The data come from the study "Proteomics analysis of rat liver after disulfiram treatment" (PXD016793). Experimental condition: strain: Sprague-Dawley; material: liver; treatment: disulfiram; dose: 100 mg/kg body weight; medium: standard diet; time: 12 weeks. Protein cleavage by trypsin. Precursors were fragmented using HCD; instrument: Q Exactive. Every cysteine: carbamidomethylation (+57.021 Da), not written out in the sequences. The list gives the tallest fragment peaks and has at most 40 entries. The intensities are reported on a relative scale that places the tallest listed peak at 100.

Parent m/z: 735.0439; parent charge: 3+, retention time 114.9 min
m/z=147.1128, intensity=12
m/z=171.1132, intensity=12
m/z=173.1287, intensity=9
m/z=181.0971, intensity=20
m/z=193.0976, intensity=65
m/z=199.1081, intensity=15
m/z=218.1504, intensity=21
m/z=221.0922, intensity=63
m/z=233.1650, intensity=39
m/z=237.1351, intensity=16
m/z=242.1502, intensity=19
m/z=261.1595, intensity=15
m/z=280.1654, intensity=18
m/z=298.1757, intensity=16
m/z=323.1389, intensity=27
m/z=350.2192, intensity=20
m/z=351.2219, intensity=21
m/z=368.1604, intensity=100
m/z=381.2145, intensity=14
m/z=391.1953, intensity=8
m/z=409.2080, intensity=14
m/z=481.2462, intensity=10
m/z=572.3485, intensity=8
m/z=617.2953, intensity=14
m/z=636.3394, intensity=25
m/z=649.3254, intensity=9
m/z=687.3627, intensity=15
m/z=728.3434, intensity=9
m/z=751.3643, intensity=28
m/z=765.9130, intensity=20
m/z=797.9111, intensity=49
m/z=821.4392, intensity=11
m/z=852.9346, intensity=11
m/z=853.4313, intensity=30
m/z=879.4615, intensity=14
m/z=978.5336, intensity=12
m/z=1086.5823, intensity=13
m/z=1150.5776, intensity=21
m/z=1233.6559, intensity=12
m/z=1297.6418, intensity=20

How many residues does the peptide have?
20 residues long.

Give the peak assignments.
b3 368.1604 | a2 193.0976 | b2 221.0922 | y15(2+) 797.9111 | int(FI-CO) 233.1650 | y16-NH3(2+) 853.4313 | y7 751.3643 | y6 636.3394 | y11 1150.5776 | y2 218.1504 | y15-CH4SO(2+) 765.9130 | int(PT-H2O) 181.0971 | y12 1297.6418 | int(IQ) 242.1502 | int(PTV-H2O) 280.1654 | int(PTV) 298.1757 | int(PT) 199.1081 | int(FI) 261.1595 | y7-CH4SO 687.3627 | y8 879.4615 | int(PTVFGD) 617.2953 | y11-CH4SO 1086.5823 | int(PT-CO) 171.1132 | y1 147.1128 | y12-CH4SO 1233.6559 | y9 978.5336 | y16-H2O(2+) 852.9346 | b4 481.2462 | y12(2+) 649.3254

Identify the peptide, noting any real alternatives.
GYFIQPTVFGDVKDGM[+15.9949]TIAK - firm

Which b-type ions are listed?
b2, b3 and b4.